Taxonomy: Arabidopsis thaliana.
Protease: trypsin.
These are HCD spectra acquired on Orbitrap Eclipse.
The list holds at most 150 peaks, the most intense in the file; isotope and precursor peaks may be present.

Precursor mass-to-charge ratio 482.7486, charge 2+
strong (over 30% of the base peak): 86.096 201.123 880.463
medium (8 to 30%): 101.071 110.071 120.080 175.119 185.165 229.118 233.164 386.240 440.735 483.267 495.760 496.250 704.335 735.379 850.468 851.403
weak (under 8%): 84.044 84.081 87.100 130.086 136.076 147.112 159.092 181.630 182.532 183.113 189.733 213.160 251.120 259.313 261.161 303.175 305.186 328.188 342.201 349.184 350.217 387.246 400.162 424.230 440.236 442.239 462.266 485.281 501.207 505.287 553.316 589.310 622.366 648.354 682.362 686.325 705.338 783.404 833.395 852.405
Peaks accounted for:
147.112 → y(1)
305.186 → y(3)
442.239 → y(4)
589.310 → y(5)
704.335 → y(6)
851.403 → y(7)
261.161 → b(2)
130.086 → y(1)-NH3
424.230 → y(4)-H2O
686.325 → y(6)-H2O
833.395 → y(7)-H2O
233.164 → a(2)
400.162 → int DFH
501.207 → int DFHT
84.081 → imm(K-NH3)
86.096 → imm(L/I)
110.071 → imm(H)
120.080 → imm(F)
87.100 → imm(L/I) M+1
705.338 → y(6) M+1
852.405 → y(7) M+1
Suggested sequence: LFDFHTGK (secure)
Molecular formula: C46H65N11O12
Theoretical neutral mass: 963.4814 Da
Matched intensity: 44%
Bonds covered: 6 of 7
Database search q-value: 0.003
Stretches of unproven order: T6-G7
Likely interfering peptide: VLDIQPTEIHQR [z=3] - y(1) 175.119, b(2) 213.160, y(2) 303.175, b(3) 328.188, y(3) 440.236, y(4) 553.316, y(5) 682.362, y(7) 880.463